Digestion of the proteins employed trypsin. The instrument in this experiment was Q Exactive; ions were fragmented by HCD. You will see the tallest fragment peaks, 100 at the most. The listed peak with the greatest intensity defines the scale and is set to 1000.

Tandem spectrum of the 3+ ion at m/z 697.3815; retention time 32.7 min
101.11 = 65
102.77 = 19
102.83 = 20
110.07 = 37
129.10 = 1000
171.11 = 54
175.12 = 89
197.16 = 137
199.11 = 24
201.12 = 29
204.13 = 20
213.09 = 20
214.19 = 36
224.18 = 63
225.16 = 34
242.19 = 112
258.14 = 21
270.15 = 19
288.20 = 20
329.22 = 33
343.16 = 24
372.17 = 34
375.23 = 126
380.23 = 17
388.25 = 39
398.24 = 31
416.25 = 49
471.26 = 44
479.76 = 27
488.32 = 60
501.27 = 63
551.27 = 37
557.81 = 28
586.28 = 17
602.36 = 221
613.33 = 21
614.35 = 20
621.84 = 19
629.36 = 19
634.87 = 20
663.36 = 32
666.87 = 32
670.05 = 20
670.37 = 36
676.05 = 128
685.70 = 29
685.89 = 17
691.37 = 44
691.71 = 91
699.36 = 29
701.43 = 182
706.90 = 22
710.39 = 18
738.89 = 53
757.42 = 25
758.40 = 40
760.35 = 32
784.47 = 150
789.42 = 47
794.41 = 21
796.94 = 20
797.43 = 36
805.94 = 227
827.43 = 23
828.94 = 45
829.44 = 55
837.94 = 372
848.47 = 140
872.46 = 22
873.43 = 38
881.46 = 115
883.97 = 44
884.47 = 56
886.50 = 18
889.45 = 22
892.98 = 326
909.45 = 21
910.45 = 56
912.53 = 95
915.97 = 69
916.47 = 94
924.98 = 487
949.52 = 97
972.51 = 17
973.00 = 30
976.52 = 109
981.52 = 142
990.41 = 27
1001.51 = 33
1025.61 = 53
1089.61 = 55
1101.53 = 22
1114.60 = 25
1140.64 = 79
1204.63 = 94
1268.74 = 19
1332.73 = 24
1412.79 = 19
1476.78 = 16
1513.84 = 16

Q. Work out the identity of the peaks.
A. y1 (175.12), y2 (288.20), y3 (375.23), y4 (488.32), y5 (602.36), y6 (701.43), y7 (848.47), y8 (976.52), y9 (1089.61), y10 (1204.63), y11 (1332.73), y11^2+ (666.87), y12^2+ (710.39), y13 (1476.78), y13^2+ (738.89), y14^2+ (789.42), y15^2+ (837.94), y16^2+ (881.46), y17^2+ (924.98), y18^2+ (981.52), b2 (242.19), b3 (329.22), b4 (416.25), b6 (614.35), b8 (758.40), b9 (886.50), b10^2+ (501.27), b11 (1114.60), b11^2+ (557.81), b12^2+ (621.84), y7-CH4SO (784.47), y8-CH4SO (912.53), y8-H2O^2+ (479.76), y9-CH4SO (1025.61), y10-CH4SO (1140.64), y11-CH4SO (1268.74), y11-CH4SO^2+ (634.87), y13-CH4SO (1412.79), y13-CH4SO^2+ (706.90), y14-CH4SO (1513.84), y14-CH4SO^2+ (757.42), y15-CH4SO^2+ (805.94), y15-H2O^2+ (828.94), y15-NH3^2+ (829.44), y16-H2O^2+ (872.46), y17-CH4SO^2+ (892.98), y17-H2O^2+ (915.97), y17-NH3^2+ (916.47), y18-CH4SO^2+ (949.52), y18-H2O^2+ (972.51), y18-NH3^2+ (973.00), b2-H2O (224.18), b2-NH3 (225.16), b4-H2O (398.24), b12-NH3^2+ (613.33), a1 (101.11), a2 (214.19), a4 (388.25), precursor-CH4SO^3+ (676.05), precursor-H2O^3+ (691.37), precursor-NH3^3+ (691.71), internal PT-CO (171.11), internal PT (199.11), internal IS (201.12), internal SPTG (343.16), internal PTGSK (471.26), internal PTGSKD (586.28)

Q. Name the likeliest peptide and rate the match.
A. {"KISSPTGSKDLQM[Oxidation]VNISLR": "99%"}

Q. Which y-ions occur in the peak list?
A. y1, y2, y3, y4, y5, y6, y7, y8, y9, y10, y11, y12, y13, y14, y15, y16, y17 and y18.

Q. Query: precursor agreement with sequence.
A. Using the theoretical m/z of 697.3807, one obtains an error of +1.2 ppm.